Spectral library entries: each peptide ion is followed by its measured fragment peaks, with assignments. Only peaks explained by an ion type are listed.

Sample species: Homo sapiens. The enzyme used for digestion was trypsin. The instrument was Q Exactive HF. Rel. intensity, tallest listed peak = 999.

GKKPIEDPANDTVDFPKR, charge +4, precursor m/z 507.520
(102.055 120) imm(E)
(120.081 434) imm(F)
(169.097 286) b2-NH3
(175.119 999) y1
(186.124 165) b2
(200.637 126) y3++
(274.172 71) y4++
(383.239 74) y3-NH3
(384.715 315) b7++
(398.168 102) internal DPAN
(400.266 512) y3
(420.548 336) y11+++
(431.740 97) y7++
(455.212 133) internal PIED
(489.256 90) y8++
(499.217 78) internal PANDT
(546.281 157) y9++
(547.335 993) y4
(583.300 331) b11++
(630.315 150) y11++
(662.362 853) y5
(761.424 308) y6
(768.418 120) b7
(862.467 149) y7
(1091.544 88) y9
(1162.566 145) y10
Probability: 99%

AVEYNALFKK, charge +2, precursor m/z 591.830
(102.055 32) imm(E)
(120.081 68) imm(F)
(129.102 428) y1-H2O
(130.086 147) y1-NH3
(136.076 147) imm(Y)
(143.118 999) a2
(147.113 186) y1
(171.113 438) b2
(201.123 269) internal VE-CO
(229.118 161) internal VE
(275.207 68) y2
(276.171 163) internal FK
(278.113 44) internal YN
(299.172 40) internal NAL
(300.153 46) b3
(349.151 82) internal YNA
(422.275 176) y3
(497.774 65) y8-H2O++
(720.430 68) y6
(883.496 178) y7
(1012.538 222) y8
Probability: 99%